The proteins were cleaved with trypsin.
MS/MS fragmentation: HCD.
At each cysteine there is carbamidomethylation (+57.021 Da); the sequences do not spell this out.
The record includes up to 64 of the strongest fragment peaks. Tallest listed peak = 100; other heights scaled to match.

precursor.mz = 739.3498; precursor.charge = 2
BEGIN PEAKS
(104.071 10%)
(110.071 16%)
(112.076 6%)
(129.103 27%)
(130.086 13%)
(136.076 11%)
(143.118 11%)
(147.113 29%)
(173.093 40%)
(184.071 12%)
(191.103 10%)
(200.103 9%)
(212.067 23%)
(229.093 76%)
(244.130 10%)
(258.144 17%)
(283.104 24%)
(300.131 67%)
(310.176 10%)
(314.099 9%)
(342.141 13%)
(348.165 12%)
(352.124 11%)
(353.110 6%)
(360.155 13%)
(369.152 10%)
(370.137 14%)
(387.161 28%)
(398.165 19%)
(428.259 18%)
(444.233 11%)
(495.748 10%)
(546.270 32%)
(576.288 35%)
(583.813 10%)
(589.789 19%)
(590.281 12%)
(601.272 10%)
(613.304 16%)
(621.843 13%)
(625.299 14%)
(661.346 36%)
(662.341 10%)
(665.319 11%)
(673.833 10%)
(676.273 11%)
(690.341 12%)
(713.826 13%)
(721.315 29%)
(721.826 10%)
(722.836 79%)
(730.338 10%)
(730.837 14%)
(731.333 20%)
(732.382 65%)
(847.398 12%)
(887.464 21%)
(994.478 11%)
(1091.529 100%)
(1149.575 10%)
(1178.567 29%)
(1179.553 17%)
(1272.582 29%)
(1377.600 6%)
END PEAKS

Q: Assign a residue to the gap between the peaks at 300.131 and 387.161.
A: Observed difference: 87.030. Matching residue: serine (S). Residue mass: 87.032.

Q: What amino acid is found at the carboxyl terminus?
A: K (lysine).

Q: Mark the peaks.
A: y9 1091.529 | b2 229.093 | b3 300.131 | y6 732.382 | y5 661.346 | y9++ 546.270 | y10 1178.567 | y1 147.113 | b4 387.161 | y1-H2O 129.103 | b3-NH3 283.104 | b2-NH3 212.067 | p-NH3++ 13C 731.333 | y10++ 589.789 | b4-NH3 370.137 | p-NH3++ 730.837 | y11++ 625.299 | y1-NH3 130.086 | internal-PFD 360.155 | y8 994.478 | b4-H2O 369.152 | p-H2O++ 730.338

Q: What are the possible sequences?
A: NNASPFDAPCRTK
Chance of being right: 0.99

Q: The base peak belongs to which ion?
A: At m/z 1091.529: y9, corresponding to the last 9 residues (PFDAPCRTK), charge 1+.

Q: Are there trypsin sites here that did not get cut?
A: 1, namely after R11.

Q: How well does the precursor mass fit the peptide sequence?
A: +4.8 ppm, based on a calculated m/z of 739.3463.

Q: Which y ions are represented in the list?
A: y1, y5, y6, y8, y9, y10 and y11.